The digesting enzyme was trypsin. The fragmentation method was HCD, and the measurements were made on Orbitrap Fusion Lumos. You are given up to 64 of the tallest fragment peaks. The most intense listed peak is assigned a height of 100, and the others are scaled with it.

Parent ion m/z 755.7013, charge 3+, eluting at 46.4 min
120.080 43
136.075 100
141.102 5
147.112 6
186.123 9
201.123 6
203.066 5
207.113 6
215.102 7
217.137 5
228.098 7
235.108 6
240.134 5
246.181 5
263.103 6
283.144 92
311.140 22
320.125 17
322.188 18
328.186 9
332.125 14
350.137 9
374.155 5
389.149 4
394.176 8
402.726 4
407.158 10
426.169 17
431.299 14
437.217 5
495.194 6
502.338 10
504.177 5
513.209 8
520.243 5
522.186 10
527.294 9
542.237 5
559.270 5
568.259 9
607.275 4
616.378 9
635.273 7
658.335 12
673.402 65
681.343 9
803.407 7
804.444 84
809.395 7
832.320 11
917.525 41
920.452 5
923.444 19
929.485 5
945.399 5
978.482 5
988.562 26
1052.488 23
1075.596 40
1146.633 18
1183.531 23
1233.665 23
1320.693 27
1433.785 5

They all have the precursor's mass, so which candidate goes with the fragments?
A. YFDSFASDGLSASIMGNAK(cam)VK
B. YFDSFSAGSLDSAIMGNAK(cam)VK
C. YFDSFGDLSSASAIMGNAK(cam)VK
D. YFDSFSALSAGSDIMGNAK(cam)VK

Option C.

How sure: fairly confident
Interpreted peaks: y1 +K 147.112, y2 +V 246.181, y3 +K(cam) 431.299, y4 +A 502.338, y5 +N 616.378, y6 +G 673.402, y7 +M 804.444, y7(2+) 402.726, y8 +I 917.525, y9 +A 988.562, y10 +S 1075.596, y11 +A 1146.633, y12 +S 1233.665, y13 +S 1320.693, y14 +L 1433.785, y16(2+) +GD 803.407, b2 +YF 311.140, b3 +D 426.169, b7 832.320, b8 +L 945.399, b4-H2O 495.194, a2 283.144, internal LS 201.123, internal DS 203.066, internal SF-CO 207.113, internal SF 235.108, internal FD 263.103, internal FGD 320.125, internal FDS-H2O 332.125, internal FDS 350.137, internal DSFG 407.158, imm F 120.080, imm Y 136.075